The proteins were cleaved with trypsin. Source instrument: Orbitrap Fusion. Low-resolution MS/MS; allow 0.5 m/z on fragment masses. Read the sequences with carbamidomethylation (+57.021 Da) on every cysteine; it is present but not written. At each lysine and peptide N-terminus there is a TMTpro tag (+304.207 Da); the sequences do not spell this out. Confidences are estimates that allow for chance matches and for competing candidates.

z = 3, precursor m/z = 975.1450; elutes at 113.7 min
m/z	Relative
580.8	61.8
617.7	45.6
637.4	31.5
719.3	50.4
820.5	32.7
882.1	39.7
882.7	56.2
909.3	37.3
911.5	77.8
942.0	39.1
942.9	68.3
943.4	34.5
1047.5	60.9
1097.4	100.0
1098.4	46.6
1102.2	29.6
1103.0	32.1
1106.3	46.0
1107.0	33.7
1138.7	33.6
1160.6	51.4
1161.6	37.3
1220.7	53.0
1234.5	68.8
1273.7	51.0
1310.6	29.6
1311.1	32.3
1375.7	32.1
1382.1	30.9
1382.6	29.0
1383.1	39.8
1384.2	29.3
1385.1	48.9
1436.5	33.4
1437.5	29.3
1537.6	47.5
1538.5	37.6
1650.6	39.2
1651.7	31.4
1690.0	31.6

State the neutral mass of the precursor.
In daltons, 2922.413, from (m/z − 1.00728) × 3.

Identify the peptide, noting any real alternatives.
LWDTLNLIITSDHGMTQCSEER
Confidence: 99%

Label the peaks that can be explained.
617.7 = y10(2+) | 719.3 = b3 | 820.5 = b4 | 882.7 = y15(2+) | 909.3 = y7 | 942.9 = b14(2+) | 1047.5 = b6 | 1097.4 = y9 | 1098.4 = y9 iso1 | 1103.0 = y19(2+) | 1160.6 = b7 or y20(2+) | 1234.5 = y10 | 1273.7 = b8 | 1310.6 = b20(2+) | 1436.5 = y12 | 1437.5 = y12 iso1 | 1537.6 = y13 | 1538.5 = y13 iso1 | 1650.6 = y14 | 1651.7 = y14 iso1 | 1690.0 = b12

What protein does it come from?
Ectonucleotide pyrophosphatase/phosphodiesterase family member 5 (ENPP5, G7MPH5), residues 227 to 248.

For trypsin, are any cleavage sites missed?
No.

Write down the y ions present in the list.
y7, y9, y10, y12, y13, y14, y15 and y19.